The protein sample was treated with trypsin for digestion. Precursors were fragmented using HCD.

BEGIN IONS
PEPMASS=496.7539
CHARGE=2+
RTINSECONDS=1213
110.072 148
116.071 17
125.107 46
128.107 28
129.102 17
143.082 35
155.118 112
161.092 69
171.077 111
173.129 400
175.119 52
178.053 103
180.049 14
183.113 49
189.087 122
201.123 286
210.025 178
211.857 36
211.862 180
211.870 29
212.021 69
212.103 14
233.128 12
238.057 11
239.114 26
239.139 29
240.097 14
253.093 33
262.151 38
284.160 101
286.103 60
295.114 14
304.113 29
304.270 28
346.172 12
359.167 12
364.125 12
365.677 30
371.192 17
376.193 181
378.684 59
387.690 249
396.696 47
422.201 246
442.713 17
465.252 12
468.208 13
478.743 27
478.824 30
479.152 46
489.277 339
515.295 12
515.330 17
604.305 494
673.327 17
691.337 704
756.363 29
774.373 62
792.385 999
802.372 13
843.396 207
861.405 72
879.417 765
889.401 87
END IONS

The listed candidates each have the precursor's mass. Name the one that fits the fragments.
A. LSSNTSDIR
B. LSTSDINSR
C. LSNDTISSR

The peptide is LSTSDINSR (B). How many b and y ions does each candidate match? 5 for A, 11 for B and 6 for C.

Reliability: 0.99
Peak labels: 792.385 [y(7)], 879.417 [y(8)], 691.337 [y(6)], 604.305 [y(5)], 173.129 [a(2)], 489.277 [y(4)], 201.123 [b(2)], 387.690 [y(7)-H2O 2+], 376.193 [y(3)], 189.087 [internal ST], 171.077 [internal ST-H2O], 284.160 [b(3)-H2O], 861.405 [y(8)-H2O], 161.092 [internal ST-CO], 774.373 [y(7)-H2O], 286.103 [internal TSD-H2O], 175.119 [y(1)], 183.113 [b(2)-H2O], 396.696 [y(7) 2+], 262.151 [y(2)], 304.113 [internal TSD], 371.192 [b(4)-H2O], 673.327 [y(6)-H2O], 359.167 [y(3)-NH3], 346.172 [y(6) 2+]